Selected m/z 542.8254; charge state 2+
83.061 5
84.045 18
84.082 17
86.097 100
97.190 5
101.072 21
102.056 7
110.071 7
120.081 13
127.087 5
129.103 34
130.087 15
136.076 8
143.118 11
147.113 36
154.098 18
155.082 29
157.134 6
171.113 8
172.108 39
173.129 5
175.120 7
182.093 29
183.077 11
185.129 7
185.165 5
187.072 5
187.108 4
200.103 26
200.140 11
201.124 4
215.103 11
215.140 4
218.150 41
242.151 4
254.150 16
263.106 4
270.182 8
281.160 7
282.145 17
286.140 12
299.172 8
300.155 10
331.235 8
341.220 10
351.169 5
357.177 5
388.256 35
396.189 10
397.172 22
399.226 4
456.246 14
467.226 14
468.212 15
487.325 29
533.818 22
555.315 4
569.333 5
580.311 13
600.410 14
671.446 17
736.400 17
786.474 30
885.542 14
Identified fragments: immonium Q-NH3 84.045, immonium K-NH3 84.082, immonium L/I 86.097, a1 101.072, y1-H2O 129.103, y1-NH3 130.087, int. AV-CO 143.118, y1 147.113, int. AI-CO 157.134, int. AV 171.113, a2 172.108, b2-H2O 182.093, b2-NH3 183.077, int. AI 185.129, int. DA 187.072, int. VD-CO 187.108, b2 200.103, y2-H2O 200.140, y2-NH3 201.124, int. VD 215.103, y2 218.150, int. GIA 242.151, int. IVG 270.182, b3-H2O 281.160, b3-NH3 282.145, int. AVD 286.140, b3 299.172, int. DAI 300.155, y3 331.235, int. AIVG 341.220, int. AVDA 357.177, y4 388.256, b4-H2O 396.189, b4-NH3 397.172, int. VDAI 399.226, b5-H2O 467.226, b5-NH3 468.212, y5 487.325, p-H2O 2+ 533.818, b6-H2O 580.311, y6 600.410, y7 671.446, b8-H2O 736.400, y8 786.474, y9 885.542
Suggested sequence: QAVDAIVGIAK
Confidence: 99%
Elemental formula: C48H85N13O15; Calculated mass: 1083.6288 Da; Intensity explained: 83%; Bond coverage: 9 of 10; Neutral mass: 1083.636 Da; Order not shown by the fragments: Q1-A2

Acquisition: Sample details: material: dried whole insect powder. Peptides were produced with trypsin as the protease. The measurements were made on Q Exactive HF.